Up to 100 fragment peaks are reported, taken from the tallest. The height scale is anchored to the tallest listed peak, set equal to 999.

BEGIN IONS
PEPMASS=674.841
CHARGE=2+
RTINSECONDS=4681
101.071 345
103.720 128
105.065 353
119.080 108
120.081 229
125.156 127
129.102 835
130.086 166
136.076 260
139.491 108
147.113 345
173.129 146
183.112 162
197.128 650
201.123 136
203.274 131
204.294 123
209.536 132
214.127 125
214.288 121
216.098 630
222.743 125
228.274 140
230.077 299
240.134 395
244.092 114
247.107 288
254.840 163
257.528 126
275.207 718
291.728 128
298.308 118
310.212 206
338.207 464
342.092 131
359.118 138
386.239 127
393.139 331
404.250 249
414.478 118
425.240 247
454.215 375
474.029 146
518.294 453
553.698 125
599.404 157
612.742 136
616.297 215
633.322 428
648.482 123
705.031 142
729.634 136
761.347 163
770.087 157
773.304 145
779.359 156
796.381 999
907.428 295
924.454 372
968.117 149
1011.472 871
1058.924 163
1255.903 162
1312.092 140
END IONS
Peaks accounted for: immonium Q 101.071, y1-H2O 129.102, y1-NH3 130.086, immonium Y 136.076, y1 147.113, int. LS-CO 173.129, int. LS-H2O 183.112, a2 197.128, int. LS 201.123, int. SQ 216.098, int. DN 230.077, int. NE 244.092, y2 275.207, a3 310.212, b3 338.207, int. DNE 359.118, y3-H2O 386.239, int. YDN 393.139, y3 404.250, b4 425.240, y7-NH3^2 454.215, y4 518.294, y5-NH3 616.297, y5 633.322, y6-NH3 779.359, y6 796.381, y8 1011.472
Ranked matches: {"(pyro)-QLLSQYDNEKK": "99%"}
Modified residues: cyclisation to pyroglutamate on the N-terminus
Chemical formula: C59H93N15O21
Calculated mass: 1347.6670 Da
Share of listed intensity explained: 62%
Bond coverage: 8 of 10
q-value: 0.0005
Protein: Formin-like protein 1 (FMNL1, O95466)
Residues the ladder does not order: Q1-L3

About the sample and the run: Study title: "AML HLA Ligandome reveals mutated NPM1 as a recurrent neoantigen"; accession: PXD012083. Sample from Homo sapiens. The sample: material: peripheral blood mononuclear cells; clinical group: acute myeloid leukemia; extract: HLA-bound peptides (immunoprecipitation). The workflow contained no protease digestion step. Fragmentation method: HCD.